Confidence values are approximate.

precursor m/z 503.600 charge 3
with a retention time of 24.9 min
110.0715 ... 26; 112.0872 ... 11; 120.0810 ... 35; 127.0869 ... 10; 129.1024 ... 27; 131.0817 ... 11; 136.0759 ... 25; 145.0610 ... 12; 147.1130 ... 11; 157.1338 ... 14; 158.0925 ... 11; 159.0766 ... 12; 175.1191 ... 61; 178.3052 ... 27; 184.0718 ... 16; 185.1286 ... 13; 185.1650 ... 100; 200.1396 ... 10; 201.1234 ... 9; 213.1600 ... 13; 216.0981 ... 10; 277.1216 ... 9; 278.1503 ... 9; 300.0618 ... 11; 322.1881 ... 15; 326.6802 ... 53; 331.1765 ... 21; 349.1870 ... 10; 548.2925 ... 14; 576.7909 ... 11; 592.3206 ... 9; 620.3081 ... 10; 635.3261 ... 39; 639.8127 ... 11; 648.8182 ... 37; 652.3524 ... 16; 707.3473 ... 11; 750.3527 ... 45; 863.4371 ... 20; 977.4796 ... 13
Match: VIGSGTNLDSSRFR
Reliability: 0.90
Modified residues: none
Formula: C63H105N21O22
Theoretical neutral mass: 1507.7743 Da
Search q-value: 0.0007
Residues the ladder does not order: V1-I2, G5-D9, S10-R12
Assignments:
110.0715 ... 26 = n/a; 112.0872 ... 11 = imm. R-NH3; 120.0810 ... 35 = imm. F; 127.0869 ... 10 = n/a; 129.1024 ... 27 = n/a; 131.0817 ... 11 = int. GT-CO; 136.0759 ... 25 = n/a; 145.0610 ... 12 = int. GS; 147.1130 ... 11 = n/a; 157.1338 ... 14 = n/a; 158.0925 ... 11 = y1-NH3; 159.0766 ... 12 = int. GT; 175.1191 ... 61 = y1; 178.3052 ... 27 = n/a; 184.0718 ... 16 = n/a; 185.1286 ... 13 = n/a; 185.1650 ... 100 = a2; 200.1396 ... 10 = n/a; 201.1234 ... 9 = n/a; 213.1600 ... 13 = b2; 216.0981 ... 10 = int. TN; 277.1216 ... 9 = n/a; 278.1503 ... 9 = n/a; 300.0618 ... 11 = n/a; 322.1881 ... 15 = y2; 326.6802 ... 53 = y5^2; 331.1765 ... 21 = n/a; 349.1870 ... 10 = n/a; 548.2925 ... 14 = y4-NH3; 576.7909 ... 11 = y10^2; 592.3206 ... 9 = n/a; 620.3081 ... 10 = y11^2; 635.3261 ... 39 = y5-NH3; 639.8127 ... 11 = y12-H2O^2; 648.8182 ... 37 = y12^2; 652.3524 ... 16 = y5; 707.3473 ... 11 = n/a; 750.3527 ... 45 = y6-NH3; 863.4371 ... 20 = y7-NH3; 977.4796 ... 13 = y8-NH3

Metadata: In terms of species, the sample is from Scylla paramamosain. enzyme=trypsin. Measured on Orbitrap Fusion Lumos (HCD).